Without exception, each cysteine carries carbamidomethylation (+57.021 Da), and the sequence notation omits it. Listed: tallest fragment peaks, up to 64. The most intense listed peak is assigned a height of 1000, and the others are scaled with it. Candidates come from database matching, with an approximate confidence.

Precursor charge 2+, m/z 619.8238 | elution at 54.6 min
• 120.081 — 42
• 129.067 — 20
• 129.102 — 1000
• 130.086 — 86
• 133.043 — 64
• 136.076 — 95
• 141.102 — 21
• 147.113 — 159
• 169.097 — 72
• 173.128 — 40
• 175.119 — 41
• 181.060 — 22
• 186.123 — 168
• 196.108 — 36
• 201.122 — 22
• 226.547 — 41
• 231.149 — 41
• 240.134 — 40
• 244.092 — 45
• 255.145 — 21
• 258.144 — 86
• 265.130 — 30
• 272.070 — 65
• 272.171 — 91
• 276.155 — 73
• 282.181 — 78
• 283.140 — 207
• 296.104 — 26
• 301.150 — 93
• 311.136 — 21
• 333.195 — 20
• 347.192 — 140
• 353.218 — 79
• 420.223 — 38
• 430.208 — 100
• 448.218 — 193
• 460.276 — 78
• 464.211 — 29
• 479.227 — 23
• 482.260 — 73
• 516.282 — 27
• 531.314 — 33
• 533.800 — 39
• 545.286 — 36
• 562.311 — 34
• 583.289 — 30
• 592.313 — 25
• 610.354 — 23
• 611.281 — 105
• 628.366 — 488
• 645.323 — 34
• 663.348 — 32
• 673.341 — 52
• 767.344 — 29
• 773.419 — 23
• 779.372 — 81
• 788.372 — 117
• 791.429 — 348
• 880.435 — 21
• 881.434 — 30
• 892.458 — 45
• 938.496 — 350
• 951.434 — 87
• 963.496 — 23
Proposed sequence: DGKFYPALAEK - 99%
Formula: C58H87N13O17 | Theoretical neutral mass: 1237.6343 Da | Precursor error: -1.0 ppm | Backbone bonds with an ion: 10 of 10 | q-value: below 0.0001 | Protein's organism: Fervidobacterium pennivorans | Cleavage: one end was not made by the enzyme | Order taken from the database: none
Annotated peaks:
120.08  Imm-F
129.10  y1-H2O
130.09  y1-NH3
136.08  Imm-Y
141.10  int(PA-CO)
147.11  y1
169.10  int(PA)
186.12  int(GK)
258.14  y2-H2O
276.16  y2
282.18  int(PAL)
283.14  b3-H2O
301.15  b3
311.14  int(FY)
347.19  y3
353.22  int(PALA)
420.22  a4
430.21  b4-H2O
448.22  b4
460.28  y4
479.23  int(FYPA)
482.26  int(PALAE)
531.31  y5
533.80  y9 2+
562.31  y10 2+
583.29  a5
610.35  y6-H2O
611.28  b5
628.37  y6
773.42  y7-H2O
779.37  b7
791.43  y7
892.46  b8
938.50  y8
963.50  b9

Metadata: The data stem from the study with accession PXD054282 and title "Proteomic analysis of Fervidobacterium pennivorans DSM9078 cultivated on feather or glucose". Source species: Fervidobacterium pennivorans DSM 9078. Conditions of this sample: strain: DSM 9078; genome: CP003260. Digestion protease: trypsin. Acquisition was done on Orbitrap Exploris 480.